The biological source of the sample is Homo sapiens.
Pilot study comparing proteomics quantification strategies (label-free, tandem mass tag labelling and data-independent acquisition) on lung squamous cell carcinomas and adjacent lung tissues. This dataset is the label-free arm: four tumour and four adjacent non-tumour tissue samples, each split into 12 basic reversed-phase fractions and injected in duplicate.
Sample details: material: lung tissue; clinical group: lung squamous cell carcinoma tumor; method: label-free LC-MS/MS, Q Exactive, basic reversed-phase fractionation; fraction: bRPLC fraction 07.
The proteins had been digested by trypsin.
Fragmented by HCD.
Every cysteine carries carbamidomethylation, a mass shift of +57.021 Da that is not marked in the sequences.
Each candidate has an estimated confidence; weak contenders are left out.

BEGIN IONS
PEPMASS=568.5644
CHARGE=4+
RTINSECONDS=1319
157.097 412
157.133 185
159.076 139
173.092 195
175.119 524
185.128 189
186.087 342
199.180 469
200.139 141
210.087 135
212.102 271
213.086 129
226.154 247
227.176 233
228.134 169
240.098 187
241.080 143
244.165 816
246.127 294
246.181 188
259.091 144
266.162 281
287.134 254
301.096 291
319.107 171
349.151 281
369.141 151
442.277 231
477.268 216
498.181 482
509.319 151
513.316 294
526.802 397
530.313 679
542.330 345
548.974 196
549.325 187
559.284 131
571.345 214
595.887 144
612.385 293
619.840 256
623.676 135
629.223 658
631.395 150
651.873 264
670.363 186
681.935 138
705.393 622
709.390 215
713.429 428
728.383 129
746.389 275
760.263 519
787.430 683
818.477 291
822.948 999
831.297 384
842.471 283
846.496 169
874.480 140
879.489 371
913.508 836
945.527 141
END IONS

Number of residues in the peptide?
21 residues in total.

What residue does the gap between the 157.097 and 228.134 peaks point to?
It works out to 71.037, which fits alanine (A) (residue mass 71.037).

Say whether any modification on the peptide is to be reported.
Yes, the peptide is modified: carbamylation on the N-terminus.

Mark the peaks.
175.119 is y1 +R | 846.496 is y7 | 530.313 is y9++ +GR | 651.873 is y11++ +KD | 709.390 is y12++ +D | 787.430 is y14++ +GV | 822.948 is y15++ +A | 548.974 is y15+++ | 879.489 is y16++ +I | 157.097 is b1 +(+43.01)-I | 228.134 is b2 +A | 200.139 is a2 | 287.134 is internal-TGQ

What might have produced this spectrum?
(+43.01)-IATGQIAGVDKDGRPLQPHVR (confidence 99%)

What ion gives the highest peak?
Peak m/z 822.948 -> y15++: the last 15 residues (AGVDKDGRPLQPHVR), charge 2+.

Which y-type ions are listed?
y1, y7, y9, y11, y12, y14, y15 and y16.